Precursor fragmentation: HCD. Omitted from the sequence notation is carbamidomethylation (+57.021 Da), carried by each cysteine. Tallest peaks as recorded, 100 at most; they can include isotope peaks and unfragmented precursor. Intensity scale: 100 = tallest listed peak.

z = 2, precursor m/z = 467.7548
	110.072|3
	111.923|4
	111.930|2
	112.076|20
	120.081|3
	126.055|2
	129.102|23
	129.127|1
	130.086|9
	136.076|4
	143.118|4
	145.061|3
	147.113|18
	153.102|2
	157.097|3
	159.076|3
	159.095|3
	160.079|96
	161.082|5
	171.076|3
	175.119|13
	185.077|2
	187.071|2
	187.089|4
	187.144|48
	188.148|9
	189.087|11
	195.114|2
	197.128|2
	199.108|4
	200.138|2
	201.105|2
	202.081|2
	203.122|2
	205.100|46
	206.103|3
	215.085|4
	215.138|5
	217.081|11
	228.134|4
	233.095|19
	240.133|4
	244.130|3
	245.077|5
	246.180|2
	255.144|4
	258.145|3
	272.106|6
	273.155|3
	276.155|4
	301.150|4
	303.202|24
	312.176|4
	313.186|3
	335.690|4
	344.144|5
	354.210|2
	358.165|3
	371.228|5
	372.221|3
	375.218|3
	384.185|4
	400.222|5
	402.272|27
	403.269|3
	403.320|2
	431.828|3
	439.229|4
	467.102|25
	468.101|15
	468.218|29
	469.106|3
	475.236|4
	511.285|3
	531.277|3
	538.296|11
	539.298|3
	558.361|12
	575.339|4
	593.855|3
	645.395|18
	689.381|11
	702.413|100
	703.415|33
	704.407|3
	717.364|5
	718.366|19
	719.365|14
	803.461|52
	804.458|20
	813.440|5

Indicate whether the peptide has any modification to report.
No.

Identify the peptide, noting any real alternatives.
MTGSGVVGVK
Estimated confidence: 0.99
Other contenders: none found

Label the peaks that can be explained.
702.41 y8, 803.46 y9, 205.10 a2, 703.42 y8 M+1, 402.27 y4, 303.20 y3, 129.10 y1-H2O, 804.46 y9 M+1, 233.10 b2, 147.11 y1, 645.40 y7, 558.36 y6, 130.09 y1-NH3, 272.11 b3-H2O, 301.15 internal GSGV, 215.09 b2-H2O, 244.13 internal SGV, 145.06 internal GS, 159.08 internal TG, 313.19 internal GVVG, 206.10 a2 M+1, 157.10 internal GV, 246.18 y2, 202.08 internal GSG